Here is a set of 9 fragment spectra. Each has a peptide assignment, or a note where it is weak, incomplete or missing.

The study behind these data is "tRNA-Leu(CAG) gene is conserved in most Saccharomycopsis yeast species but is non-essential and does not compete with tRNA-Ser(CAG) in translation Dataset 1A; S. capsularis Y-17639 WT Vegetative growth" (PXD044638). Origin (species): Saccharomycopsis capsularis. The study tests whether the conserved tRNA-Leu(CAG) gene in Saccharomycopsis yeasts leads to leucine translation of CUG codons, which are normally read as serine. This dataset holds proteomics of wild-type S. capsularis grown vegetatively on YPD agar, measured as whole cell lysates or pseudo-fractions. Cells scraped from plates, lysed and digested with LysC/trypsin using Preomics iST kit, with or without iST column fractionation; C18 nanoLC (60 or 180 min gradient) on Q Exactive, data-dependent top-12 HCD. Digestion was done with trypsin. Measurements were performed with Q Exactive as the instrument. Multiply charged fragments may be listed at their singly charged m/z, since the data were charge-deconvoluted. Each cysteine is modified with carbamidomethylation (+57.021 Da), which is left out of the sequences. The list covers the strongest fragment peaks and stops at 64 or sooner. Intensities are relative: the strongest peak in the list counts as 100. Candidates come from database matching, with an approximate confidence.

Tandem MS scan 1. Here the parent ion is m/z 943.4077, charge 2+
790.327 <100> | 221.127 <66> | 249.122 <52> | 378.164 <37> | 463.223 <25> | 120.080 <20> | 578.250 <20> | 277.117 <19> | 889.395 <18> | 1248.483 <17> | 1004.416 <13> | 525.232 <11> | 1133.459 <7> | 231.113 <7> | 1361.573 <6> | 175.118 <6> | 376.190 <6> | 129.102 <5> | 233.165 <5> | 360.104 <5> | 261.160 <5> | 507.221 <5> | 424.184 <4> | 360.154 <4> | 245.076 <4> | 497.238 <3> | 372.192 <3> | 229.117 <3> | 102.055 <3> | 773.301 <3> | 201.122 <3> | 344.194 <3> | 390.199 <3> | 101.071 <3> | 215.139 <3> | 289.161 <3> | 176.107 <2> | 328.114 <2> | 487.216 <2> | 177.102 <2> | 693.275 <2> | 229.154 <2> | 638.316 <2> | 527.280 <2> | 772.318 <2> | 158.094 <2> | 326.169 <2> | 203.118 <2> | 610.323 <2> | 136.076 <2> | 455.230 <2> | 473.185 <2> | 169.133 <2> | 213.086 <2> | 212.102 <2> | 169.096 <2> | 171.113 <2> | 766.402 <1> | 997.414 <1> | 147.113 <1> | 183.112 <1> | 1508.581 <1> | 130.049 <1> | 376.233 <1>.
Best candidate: TFEFLDEE(me)APDDSSNR (0.85)
Peak assignments: 102.055 -> immonium E, 120.080 -> immonium F, 158.094 -> y1-NH3, 169.096 -> internal-AP, 175.118 -> y1, 201.122 -> internal-LD-CO, 213.086 -> internal-PD, 221.127 -> a2, 229.117 -> internal-LD, 231.113 -> b2-H2O, 233.165 -> internal-FL-CO, 245.076 -> internal-DE, 249.122 -> b2, 261.160 -> internal-FL, 277.117 -> internal-FE, 289.161 -> y2, 328.114 -> internal-PDD, 360.154 -> b3-H2O, 372.192 -> internal-EFL-H2O, 376.190 -> y3, 378.164 -> b3, 390.199 -> internal-EFL, 424.184 -> internal-FEF, 463.223 -> y4, 497.238 -> a4, 507.221 -> b4-H2O, 525.232 -> b4, 578.250 -> y5, 610.323 -> a5, 638.316 -> b5, 693.275 -> y6, 772.318 -> y7-H2O, 773.301 -> y7-NH3, 790.327 -> y7, 1004.416 -> y9, 1133.459 -> y10, 1248.483 -> y11, 1361.573 -> y12

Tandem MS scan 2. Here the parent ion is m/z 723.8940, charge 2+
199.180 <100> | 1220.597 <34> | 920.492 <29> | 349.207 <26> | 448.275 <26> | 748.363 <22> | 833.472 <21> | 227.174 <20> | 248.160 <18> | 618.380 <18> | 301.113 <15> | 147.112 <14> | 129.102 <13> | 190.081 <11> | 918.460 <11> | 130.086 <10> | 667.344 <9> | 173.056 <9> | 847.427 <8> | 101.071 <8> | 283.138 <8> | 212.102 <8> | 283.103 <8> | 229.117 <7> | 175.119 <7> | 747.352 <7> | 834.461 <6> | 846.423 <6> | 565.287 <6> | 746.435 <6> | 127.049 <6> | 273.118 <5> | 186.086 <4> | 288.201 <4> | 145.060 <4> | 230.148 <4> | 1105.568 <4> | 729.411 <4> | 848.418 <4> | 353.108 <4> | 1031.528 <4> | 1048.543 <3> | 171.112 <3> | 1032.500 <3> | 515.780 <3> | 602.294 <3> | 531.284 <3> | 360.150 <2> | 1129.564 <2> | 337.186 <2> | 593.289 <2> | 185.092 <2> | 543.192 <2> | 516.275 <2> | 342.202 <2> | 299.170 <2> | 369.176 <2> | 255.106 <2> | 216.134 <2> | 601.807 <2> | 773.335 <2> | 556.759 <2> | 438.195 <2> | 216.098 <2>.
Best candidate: LLN(deam)GQSSQGIVTTK (0.99)
Peak assignments: 101.071 -> immonium Q, 129.102 -> y1-H2O, 130.086 -> y1-NH3, 145.060 -> internal-N(deam)G-CO, 147.112 -> y1, 171.112 -> internal-GI, 173.056 -> internal-N(deam)G, 186.086 -> internal-GQ, 199.180 -> a2, 216.098 -> internal-QS, 227.174 -> b2, 229.117 -> internal-LN(deam), 230.148 -> y2-H2O, 248.160 -> y2, 255.106 -> internal-GQS-H2O, 273.118 -> internal-GQS, 299.170 -> internal-QGI, 301.113 -> internal-N(deam)GQ, 342.202 -> b3, 349.207 -> y3, 360.150 -> internal-GQSS, 448.275 -> y4, 515.780 -> y10-H2O^2+, 516.275 -> y10-NH3^2+, 601.807 -> y12-H2O^2+, 602.294 -> y12-NH3^2+, 618.380 -> y6, 667.344 -> y13^2+, 729.411 -> y7-NH3, 746.435 -> y7, 833.472 -> y8, 920.492 -> y9, 1031.528 -> y10-NH3, 1048.543 -> y10, 1105.568 -> y11, 1220.597 -> y12

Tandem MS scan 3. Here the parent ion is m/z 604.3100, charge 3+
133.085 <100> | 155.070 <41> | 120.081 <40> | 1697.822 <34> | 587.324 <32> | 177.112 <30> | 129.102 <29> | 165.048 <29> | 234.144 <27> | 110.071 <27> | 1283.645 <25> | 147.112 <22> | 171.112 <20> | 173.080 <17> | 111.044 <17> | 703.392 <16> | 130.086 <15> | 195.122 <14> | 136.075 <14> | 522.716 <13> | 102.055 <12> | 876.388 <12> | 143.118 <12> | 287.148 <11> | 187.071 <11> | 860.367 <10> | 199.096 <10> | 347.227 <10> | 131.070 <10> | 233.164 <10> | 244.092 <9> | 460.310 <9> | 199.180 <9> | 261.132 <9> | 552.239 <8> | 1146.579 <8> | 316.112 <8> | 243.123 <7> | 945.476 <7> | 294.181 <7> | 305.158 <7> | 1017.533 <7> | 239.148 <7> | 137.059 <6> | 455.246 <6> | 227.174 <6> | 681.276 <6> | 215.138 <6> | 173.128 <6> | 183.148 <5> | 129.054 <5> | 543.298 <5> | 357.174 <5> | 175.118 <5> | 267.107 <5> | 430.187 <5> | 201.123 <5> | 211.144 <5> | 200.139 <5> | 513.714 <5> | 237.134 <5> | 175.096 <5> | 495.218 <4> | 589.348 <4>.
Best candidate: unassigned

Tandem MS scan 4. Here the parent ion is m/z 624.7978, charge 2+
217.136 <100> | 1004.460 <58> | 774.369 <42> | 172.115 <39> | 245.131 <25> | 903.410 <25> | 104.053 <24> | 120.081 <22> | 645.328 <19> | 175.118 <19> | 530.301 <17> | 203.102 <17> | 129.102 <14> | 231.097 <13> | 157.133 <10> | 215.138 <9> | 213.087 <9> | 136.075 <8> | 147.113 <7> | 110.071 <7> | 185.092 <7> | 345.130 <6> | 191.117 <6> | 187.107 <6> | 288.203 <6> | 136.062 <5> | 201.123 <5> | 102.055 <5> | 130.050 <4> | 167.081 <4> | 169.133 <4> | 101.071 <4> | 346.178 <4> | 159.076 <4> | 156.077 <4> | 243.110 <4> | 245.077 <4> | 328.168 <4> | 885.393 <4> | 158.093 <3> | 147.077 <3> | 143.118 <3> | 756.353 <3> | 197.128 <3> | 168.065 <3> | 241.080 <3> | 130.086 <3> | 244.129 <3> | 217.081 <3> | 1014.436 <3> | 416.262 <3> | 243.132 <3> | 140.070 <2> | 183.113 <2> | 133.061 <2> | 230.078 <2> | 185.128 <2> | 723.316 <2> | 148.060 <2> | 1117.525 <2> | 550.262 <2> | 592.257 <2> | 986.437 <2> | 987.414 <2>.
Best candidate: unknown

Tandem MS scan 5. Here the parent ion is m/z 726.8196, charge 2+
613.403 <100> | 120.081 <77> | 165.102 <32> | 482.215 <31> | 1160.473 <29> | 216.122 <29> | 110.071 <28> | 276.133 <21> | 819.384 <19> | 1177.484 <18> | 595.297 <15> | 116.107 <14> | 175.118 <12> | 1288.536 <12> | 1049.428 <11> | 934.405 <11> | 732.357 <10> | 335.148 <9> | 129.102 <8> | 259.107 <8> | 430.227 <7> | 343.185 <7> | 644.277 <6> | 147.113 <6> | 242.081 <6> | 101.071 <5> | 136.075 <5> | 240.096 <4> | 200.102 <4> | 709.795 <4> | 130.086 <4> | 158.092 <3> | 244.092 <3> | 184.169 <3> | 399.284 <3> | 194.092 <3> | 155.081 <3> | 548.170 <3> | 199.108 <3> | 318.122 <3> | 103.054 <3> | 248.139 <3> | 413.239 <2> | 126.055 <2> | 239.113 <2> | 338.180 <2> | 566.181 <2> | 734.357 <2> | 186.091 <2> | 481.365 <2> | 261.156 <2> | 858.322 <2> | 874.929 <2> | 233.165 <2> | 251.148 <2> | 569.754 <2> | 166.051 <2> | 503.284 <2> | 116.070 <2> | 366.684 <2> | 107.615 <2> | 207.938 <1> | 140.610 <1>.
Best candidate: unknown

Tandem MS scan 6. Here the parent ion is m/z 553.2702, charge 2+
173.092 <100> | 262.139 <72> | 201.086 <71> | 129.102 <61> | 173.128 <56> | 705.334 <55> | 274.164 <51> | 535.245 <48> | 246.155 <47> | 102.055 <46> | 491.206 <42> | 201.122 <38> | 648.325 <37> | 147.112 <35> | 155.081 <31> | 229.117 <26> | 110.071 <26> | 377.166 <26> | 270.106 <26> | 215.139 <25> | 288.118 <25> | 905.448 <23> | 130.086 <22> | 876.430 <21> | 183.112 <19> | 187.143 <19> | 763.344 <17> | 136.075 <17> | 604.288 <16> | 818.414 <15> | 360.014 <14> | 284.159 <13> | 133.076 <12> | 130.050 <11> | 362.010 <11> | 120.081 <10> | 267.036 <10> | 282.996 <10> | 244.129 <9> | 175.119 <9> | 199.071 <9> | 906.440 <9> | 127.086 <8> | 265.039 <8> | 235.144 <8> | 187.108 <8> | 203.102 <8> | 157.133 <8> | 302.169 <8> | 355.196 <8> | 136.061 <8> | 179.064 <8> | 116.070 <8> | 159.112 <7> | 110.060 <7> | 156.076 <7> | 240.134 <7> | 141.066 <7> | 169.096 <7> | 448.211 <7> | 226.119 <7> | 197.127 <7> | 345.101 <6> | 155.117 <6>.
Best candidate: AESITINN(deam)DK (0.98)
Peak assignments: 102.055 -> immonium E, 129.102 -> y1-H2O, 130.086 -> y1-NH3, 147.112 -> y1, 173.092 -> a2, 201.086 -> b2, 244.129 -> y2-H2O, 262.139 -> y2, 270.106 -> b3-H2O, 284.159 -> internal-SIT-H2O, 288.118 -> b3, 302.169 -> internal-SIT, 345.101 -> internal-NN(deam)D, 377.166 -> y3, 491.206 -> y4, 604.288 -> y5, 705.334 -> y6, 818.414 -> y7, 905.448 -> y8

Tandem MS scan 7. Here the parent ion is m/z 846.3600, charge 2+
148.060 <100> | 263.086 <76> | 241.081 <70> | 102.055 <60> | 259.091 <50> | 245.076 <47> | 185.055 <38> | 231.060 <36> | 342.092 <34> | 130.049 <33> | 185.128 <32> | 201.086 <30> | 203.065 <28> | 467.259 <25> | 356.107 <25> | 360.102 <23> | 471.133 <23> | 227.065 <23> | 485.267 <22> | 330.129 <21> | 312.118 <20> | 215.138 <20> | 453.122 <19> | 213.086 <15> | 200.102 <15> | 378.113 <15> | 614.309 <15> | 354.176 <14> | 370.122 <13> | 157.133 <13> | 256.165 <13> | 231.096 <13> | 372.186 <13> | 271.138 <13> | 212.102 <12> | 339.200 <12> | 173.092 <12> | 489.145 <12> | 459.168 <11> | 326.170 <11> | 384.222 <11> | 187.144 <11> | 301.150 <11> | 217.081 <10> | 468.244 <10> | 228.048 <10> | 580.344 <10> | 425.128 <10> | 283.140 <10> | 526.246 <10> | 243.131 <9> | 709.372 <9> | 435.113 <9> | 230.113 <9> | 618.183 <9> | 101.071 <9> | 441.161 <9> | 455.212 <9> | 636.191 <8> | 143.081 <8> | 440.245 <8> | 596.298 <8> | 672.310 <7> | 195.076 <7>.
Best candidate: unidentified

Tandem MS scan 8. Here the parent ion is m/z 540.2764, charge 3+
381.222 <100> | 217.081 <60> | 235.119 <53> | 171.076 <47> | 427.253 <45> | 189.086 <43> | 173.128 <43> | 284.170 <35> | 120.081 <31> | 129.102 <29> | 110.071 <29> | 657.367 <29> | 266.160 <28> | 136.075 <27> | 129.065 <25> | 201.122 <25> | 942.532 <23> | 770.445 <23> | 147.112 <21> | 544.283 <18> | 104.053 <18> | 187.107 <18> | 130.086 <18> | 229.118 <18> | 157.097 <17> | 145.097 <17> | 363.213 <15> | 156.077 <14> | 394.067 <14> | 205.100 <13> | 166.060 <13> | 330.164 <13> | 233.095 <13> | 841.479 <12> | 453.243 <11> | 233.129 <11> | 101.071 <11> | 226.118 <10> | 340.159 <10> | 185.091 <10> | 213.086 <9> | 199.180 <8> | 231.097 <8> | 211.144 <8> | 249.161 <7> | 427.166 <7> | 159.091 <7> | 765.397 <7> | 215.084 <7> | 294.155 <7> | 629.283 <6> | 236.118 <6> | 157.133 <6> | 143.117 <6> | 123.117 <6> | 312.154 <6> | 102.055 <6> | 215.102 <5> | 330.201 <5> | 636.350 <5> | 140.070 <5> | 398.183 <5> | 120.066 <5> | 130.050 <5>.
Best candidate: TN(deam)VETMTALIYPHK (0.90)
Peak assignments: 102.055 -> immonium E, 104.053 -> immonium M, 110.071 -> immonium H, 129.102 -> y1-H2O, 130.086 -> y1-NH3, 136.075 -> immonium Y, 147.112 -> y1, 189.086 -> a2, 217.081 -> b2, 266.160 -> y2-H2O, 284.170 -> y2, 312.154 -> internal-VET-H2O, 330.164 -> internal-VET, 363.213 -> y3-H2O, 381.222 -> y3, 544.283 -> y4, 657.367 -> y5, 770.445 -> y6, 841.479 -> y7, 942.532 -> y8

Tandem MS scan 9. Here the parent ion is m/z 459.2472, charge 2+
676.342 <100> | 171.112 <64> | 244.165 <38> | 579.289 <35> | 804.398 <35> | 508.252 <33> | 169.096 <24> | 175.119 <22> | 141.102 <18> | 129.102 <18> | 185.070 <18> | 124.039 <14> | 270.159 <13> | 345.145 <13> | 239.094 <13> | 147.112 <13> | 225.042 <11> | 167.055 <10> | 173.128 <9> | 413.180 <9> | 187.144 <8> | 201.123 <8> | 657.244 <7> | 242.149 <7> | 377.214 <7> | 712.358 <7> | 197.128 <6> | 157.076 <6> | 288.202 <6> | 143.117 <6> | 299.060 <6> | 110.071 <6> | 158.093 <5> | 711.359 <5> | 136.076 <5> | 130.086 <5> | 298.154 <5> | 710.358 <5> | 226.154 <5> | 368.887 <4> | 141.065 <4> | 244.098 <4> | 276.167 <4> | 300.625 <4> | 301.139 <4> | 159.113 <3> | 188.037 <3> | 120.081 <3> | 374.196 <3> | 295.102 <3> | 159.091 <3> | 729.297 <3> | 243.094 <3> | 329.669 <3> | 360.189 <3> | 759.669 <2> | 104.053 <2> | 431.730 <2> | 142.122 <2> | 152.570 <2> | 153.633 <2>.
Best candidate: unknown